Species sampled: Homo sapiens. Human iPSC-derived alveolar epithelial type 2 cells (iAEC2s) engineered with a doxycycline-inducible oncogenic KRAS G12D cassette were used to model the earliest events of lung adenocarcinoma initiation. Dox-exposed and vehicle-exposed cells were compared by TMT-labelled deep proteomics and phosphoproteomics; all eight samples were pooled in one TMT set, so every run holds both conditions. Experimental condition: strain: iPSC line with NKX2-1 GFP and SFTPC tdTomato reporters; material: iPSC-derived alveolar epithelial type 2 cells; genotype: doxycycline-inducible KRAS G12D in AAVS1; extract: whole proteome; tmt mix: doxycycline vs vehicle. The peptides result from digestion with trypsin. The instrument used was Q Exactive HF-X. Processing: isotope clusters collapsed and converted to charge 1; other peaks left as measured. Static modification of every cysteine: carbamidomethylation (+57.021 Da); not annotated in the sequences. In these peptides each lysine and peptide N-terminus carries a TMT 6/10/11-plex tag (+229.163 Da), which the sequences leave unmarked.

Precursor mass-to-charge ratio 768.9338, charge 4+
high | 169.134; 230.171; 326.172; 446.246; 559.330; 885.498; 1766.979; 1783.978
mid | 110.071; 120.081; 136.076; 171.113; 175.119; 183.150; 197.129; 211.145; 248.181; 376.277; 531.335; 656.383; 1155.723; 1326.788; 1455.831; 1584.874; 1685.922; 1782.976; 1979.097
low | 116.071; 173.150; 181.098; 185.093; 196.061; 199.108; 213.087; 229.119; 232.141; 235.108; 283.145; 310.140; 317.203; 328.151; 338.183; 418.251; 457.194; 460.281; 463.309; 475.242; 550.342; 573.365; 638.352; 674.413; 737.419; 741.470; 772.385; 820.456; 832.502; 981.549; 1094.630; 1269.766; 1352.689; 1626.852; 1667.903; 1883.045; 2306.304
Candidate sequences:
#1 SELPLDPLPVPTEEGNPLLKHYR 0.99
Modifications: only the fixed ones | Molecular formula: C135[13C]8H228N32[15N]2O40 | Precursor mass error: -0.0 ppm | Intensity explained: 65% | Bond coverage: 17 of 22 | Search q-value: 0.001 | Protein: Neutral amino acid transporter B(0) (SLC1A5, Q15758) | Location: 503-525 | Organism: Homo sapiens | Stretches of unproven order: L5-P7, P9-V10, P17-L19
Identified fragments: 175.119 y1; 338.183 y2; 475.242 y3; 832.502 y4; 1155.723 y7; 1269.766 y8; 1326.788 y9; 1455.831 y10; 1584.874 y11; 1685.922 y12; 1782.976 y13; 1979.097 y15; 317.203 b1; 446.246 b2; 559.330 b3; 656.383 b4; 981.549 b7; 1094.630 b8; 1667.903 y12-H2O; 418.251 a2; 531.335 a3; 169.134 int PV-CO; 171.113 int PT-CO; 181.098 int PT-H2O; 183.150 int LP-CO; 185.093 int DP-CO; 197.129 int PV; 199.108 int PT; 211.145 int LP; 213.087 int DP; 229.119 int LD; 310.140 int PTE-H2O; 326.172 int PLD; 328.151 int PTE; 457.194 int PTEE; 110.071 imm(H); 136.076 imm(Y); 230.171 intact tag